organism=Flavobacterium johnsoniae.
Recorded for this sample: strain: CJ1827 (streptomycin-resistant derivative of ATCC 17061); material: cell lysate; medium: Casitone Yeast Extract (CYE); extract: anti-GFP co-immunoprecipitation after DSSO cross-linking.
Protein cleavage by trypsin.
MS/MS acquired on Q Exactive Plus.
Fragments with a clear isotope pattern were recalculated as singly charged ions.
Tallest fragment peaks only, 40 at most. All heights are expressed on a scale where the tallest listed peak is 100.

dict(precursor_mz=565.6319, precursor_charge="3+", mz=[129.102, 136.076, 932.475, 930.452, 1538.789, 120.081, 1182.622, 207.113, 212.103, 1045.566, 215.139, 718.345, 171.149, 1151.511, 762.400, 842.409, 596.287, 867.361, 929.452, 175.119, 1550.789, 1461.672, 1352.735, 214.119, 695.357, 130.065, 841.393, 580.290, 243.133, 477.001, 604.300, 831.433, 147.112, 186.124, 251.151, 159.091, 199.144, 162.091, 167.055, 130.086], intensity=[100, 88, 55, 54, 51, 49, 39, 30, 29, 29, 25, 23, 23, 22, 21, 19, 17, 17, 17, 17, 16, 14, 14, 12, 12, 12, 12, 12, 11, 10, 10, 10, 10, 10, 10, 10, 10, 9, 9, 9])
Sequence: [Carbamidomethyl]-VGEGIHLTLNENSVR, 0.80; alternatively something unlisted, 0.20
Fragment ions: a1 (129.102) | y1 (175.119) | a2 (186.124) | b2 (214.119) | y5 (604.300) | y6 (718.345) | y7 (831.433) | y8 (932.475) | y9 (1045.566) | y10 (1182.622) | y12 (1352.735) | y14 (1538.789)